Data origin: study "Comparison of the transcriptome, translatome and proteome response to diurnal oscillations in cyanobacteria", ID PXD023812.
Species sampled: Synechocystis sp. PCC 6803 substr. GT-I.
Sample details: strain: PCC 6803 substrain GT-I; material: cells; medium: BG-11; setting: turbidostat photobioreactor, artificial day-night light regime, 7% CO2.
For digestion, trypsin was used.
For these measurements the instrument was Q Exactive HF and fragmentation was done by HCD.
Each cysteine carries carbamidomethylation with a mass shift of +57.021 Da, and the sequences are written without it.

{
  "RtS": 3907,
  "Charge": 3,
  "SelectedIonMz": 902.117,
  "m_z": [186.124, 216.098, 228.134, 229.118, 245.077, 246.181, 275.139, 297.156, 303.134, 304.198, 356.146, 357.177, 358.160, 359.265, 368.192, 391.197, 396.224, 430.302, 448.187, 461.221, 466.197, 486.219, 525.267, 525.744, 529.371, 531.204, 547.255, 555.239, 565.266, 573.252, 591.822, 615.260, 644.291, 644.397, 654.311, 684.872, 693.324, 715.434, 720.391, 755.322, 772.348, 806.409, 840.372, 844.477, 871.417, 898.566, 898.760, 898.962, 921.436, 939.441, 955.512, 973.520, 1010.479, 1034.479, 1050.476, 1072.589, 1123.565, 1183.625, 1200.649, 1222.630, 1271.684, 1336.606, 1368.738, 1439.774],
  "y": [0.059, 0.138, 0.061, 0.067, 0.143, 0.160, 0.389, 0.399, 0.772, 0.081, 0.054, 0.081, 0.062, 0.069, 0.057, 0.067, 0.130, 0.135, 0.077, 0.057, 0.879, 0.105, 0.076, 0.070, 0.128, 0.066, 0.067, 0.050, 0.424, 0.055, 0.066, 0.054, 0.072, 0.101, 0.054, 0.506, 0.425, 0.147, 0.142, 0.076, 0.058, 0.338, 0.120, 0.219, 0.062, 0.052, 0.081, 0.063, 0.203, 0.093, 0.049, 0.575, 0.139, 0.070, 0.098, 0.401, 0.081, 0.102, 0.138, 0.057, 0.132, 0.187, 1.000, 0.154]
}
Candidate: [+26.0157]-EFYVQLDESQAPAQVEEADVAIVK, probability 0.90
Modified residues: an acetaldehyde adduct on the N-terminus
Theoretical neutral mass: 2703.3279 Da
Matched intensity: 86%
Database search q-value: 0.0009
Protein: Sll1873 protein (sll1873, P74135)
Taxon: Synechocystis sp.
Order not fixed by the main ion series: E1-F2, S9-Q10, V23-K24
Marked peaks:
216.10	internal-SQ
228.13	internal-VQ
229.12	internal-LD
245.08	internal-DE
246.18	y2
275.14	a2
297.16	internal-QAP
303.13	b2
357.18	internal-QLD
358.16	internal-LDE
359.27	y3
368.19	internal-QAPA
391.20	internal-YVQ
396.22	internal-PAQV
430.30	y4
448.19	b3-18
466.20	b3
486.22	internal-QLDE
525.27	internal-PAQVE
529.37	y5
547.26	b4-18
565.27	b4
591.82	y11-18^2
644.40	y6
654.31	internal-PAQVEE
684.87	y13^2
693.32	b5
715.43	y7
720.39	y14^2
806.41	b6
844.48	y8
921.44	b7
955.51	y9-18
973.52	y9
1050.48	b8
1072.59	y10
1183.63	y11-17
1200.65	y11
1271.68	y12
1336.61	b11
1368.74	y13
1439.77	y14